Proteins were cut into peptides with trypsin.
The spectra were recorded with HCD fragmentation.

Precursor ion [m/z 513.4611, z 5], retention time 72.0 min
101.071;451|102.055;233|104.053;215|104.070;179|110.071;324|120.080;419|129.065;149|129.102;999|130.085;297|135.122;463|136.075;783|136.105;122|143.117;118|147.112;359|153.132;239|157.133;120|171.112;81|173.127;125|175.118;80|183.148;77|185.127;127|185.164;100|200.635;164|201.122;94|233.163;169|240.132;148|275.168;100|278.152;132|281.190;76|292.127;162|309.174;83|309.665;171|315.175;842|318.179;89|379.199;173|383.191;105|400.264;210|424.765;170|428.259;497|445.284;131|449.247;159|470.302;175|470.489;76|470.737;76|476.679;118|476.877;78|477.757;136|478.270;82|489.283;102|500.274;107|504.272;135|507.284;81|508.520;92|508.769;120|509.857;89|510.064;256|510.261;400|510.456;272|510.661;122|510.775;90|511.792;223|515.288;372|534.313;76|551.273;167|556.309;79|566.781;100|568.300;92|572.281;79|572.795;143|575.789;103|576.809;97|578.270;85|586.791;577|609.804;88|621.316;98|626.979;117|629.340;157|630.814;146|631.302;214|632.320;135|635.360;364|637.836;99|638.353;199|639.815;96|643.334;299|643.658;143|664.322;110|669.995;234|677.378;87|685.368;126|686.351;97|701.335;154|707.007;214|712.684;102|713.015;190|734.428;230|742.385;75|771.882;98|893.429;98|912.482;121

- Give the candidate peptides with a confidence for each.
  RTGIQEMREALQEKEEQKTMK (99%)

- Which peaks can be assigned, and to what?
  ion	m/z
y1-H2O+	129.102
b3+	315.175
b10++	586.791
b4+	428.259
imm(Q)	101.071
y1+	147.112
b11++	643.334
y1-NH3+	130.085
y16+++	669.995
imm(E)	102.055
imm(M)	104.053
y10-NH3++	631.302
a4+	400.264
y17+++ M+1	713.015
y3+	379.199
y5-NH3++	309.665
b9++	551.273
y10-H2O++	630.814
b16+++	643.658
y2+	278.152
y15+++	626.979
y9++	575.789
y4-H2O+	489.283
y17+++	712.684
y9-H2O++	566.781
b13++	771.882
y7+	893.429
y10++	639.815
y5++	318.179
precursor-H2O^5	509.857
y5-H2O++	309.174

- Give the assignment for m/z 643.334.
  Identity of m/z 643.334: b11++ - the first 11 residues (RTGIQEMREAL), charge 2+.

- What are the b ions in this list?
  b3, b4, b9, b10, b11, b13 and b16.

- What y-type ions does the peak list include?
  y1, y2, y3, y5, y7, y9, y10, y15, y16 and y17.